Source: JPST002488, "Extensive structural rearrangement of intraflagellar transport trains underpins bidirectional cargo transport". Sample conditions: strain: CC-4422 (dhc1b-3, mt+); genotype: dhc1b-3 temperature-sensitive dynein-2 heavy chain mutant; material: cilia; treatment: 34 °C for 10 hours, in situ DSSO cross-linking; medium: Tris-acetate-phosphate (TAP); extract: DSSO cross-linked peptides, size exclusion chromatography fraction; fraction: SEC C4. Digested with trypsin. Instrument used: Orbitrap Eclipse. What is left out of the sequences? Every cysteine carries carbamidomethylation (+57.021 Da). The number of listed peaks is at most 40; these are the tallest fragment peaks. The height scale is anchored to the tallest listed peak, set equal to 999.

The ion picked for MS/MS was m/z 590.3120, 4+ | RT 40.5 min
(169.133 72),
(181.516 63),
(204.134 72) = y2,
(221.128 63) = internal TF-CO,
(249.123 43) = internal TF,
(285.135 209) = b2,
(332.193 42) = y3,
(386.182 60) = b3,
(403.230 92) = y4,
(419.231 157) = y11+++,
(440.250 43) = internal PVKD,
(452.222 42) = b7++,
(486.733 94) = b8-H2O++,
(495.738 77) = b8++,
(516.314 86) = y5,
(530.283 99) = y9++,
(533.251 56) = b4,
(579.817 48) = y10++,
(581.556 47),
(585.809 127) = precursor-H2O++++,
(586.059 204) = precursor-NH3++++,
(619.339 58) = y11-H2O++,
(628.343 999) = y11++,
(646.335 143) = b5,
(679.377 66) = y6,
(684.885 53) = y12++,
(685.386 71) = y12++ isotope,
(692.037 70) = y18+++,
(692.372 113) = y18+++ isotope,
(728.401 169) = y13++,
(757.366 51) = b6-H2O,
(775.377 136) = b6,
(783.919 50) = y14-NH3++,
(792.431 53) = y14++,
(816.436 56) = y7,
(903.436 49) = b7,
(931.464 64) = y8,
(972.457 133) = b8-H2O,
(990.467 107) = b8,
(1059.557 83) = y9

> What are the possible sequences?
FHTFLEQSLPVKDHYLAQGK [99%]

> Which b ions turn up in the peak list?
b2, b3, b4, b5, b6, b7 and b8.